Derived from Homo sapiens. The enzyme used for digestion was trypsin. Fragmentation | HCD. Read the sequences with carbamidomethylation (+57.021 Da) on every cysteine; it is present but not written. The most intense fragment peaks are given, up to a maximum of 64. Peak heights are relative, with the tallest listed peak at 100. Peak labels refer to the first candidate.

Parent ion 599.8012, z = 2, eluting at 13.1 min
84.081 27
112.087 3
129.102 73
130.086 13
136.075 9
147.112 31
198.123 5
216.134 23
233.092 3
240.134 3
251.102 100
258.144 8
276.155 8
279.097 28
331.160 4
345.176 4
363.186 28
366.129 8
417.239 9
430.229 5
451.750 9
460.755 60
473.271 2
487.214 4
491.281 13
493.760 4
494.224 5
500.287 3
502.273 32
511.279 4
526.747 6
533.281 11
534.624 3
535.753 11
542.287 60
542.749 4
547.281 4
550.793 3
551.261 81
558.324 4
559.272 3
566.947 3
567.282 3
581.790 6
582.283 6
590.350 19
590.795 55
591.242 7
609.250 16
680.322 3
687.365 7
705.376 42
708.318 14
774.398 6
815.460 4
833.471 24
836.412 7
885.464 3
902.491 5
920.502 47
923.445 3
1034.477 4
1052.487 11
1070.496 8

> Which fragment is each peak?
{"84.081": "Imm-K-NH3", "129.102": "y1-H2O", "130.086": "y1-NH3", "136.075": "Imm-Y", "147.112": "y1", "198.123": "int. SK-H2O", "216.134": "int. SK", "251.102": "a2", "258.144": "y2-H2O", "276.155": "y2", "279.097": "b2", "331.160": "int. SKD", "345.176": "y3-H2O", "363.186": "y3", "366.129": "b3", "417.239": "y7++", "430.229": "int. SKDV", "451.750": "y8-H2O++", "460.755": "y8++", "473.271": "y4-H2O", "491.281": "y4", "494.224": "b4", "526.747": "b9++", "533.281": "y9-H2O++", "542.287": "y9++", "590.350": "y5", "590.795": "precursor-H2O++", "591.242": "b5-H2O", "609.250": "b5", "680.322": "a6", "687.365": "y6-H2O", "705.376": "y6", "708.318": "b6", "815.460": "y7-H2O", "833.471": "y7", "836.412": "b7", "902.491": "y8-H2O", "920.502": "y8", "923.445": "b8", "1034.477": "b9-H2O", "1052.487": "b9"}

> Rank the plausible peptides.
DYSKDVKSEK
Match confidence: 99%

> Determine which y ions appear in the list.
y1, y2, y3, y4, y5, y6, y7, y8 and y9.

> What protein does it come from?
E3 ubiquitin-protein ligase RBBP6 (RBBP6, Q7Z6E9), residues 1113 to 1122.